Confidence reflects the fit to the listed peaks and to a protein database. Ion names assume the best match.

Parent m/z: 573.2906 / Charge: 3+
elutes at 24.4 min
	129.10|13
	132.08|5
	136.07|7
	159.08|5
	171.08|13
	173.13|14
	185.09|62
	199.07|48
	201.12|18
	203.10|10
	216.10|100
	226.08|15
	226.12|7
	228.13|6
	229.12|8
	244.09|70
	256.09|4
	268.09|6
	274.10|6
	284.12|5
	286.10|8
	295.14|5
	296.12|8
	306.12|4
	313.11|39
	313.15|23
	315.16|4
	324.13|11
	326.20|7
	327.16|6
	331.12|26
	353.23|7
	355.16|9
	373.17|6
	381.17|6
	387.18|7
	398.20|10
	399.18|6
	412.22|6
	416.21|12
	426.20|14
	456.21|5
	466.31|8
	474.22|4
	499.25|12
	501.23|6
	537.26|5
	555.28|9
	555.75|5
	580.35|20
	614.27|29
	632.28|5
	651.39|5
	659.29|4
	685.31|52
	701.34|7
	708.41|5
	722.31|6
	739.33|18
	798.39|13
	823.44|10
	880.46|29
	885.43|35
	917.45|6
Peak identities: b6^2 326.20, b3 353.23, y4-H2O 398.20, y4-NH3 399.18, b8^2 412.22, y4 416.21, b4 466.31, b5 580.35, b6 651.39, b7 708.41, y7-NH3 722.31, y7 739.33, b8 823.44, b9 880.46
Shortlist: {"RPVINAGDGVGEHPTQA": "very high"}
Formula: C72H116N24O25; Explained intensity: 16%; Backbone bonds with an ion: 9 of 16; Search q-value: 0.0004; From protein: Multifunctional protein CAD (CAD, P27708); Termini: one end was not made by the enzyme

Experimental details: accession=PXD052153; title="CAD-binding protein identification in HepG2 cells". This one is from Homo sapiens. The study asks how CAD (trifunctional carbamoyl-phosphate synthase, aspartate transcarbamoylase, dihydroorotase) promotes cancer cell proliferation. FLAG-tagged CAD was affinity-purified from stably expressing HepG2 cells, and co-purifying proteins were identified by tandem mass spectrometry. Conditions of this sample: strain: HepG2; material: cell lysate; genotype: stable expression of FLAG-tagged CAD; treatment: pull-down with bait FLAG-CAD; extract: anti-FLAG M2 affinity purification, on-bead tryptic digest. The protease here was trypsin. Fragmentation: HCD; instrument: Q Exactive.